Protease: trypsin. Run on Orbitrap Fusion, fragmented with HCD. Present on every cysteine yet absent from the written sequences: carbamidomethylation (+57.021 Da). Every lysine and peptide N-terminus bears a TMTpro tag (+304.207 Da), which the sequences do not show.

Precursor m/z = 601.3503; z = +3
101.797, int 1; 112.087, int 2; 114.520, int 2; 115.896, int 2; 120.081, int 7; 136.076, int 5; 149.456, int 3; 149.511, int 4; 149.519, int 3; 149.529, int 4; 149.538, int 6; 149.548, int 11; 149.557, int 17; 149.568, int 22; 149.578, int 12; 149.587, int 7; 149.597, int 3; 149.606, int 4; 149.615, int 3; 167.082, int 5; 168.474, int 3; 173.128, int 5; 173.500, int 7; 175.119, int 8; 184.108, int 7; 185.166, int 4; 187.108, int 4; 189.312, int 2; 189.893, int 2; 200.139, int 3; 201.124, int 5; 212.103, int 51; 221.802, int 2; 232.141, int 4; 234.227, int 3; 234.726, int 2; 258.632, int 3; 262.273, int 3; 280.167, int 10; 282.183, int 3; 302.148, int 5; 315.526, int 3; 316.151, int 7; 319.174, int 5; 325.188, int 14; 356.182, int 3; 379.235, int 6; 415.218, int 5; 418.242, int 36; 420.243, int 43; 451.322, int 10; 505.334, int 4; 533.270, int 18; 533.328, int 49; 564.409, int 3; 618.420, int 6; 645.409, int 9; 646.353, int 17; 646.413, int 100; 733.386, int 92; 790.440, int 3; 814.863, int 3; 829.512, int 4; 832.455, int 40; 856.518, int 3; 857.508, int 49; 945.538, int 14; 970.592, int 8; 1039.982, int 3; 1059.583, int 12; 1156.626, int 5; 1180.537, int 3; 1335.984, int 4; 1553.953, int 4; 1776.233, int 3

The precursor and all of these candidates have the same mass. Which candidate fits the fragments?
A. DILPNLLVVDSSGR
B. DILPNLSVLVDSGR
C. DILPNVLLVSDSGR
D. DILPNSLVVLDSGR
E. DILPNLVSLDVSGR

The answer is E, DILPNLVSLDVSGR.

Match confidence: 99%
Peak annotations: y1 (175.119), y2 (232.141), y3 (319.174), y4 (418.242), y5 (533.270), y6 (646.353), y7 (733.386), y8 (832.455), y9 (945.538), y10 (1059.583), y11 (1156.626), b1 (420.243), b2 (533.328), b3 (646.413), b5 (857.508), b6 (970.592), y3-17 (302.148), a2 (505.334), a3 (618.420), a5 (829.512), int. SL-28 (173.128), int. PN-28 (184.108), int. VS (187.108), int. SL (201.124), int. PN (212.103), int. SLD (316.151), int. LPN (325.188), int. VSLD (415.218), imm. R-17 (112.087)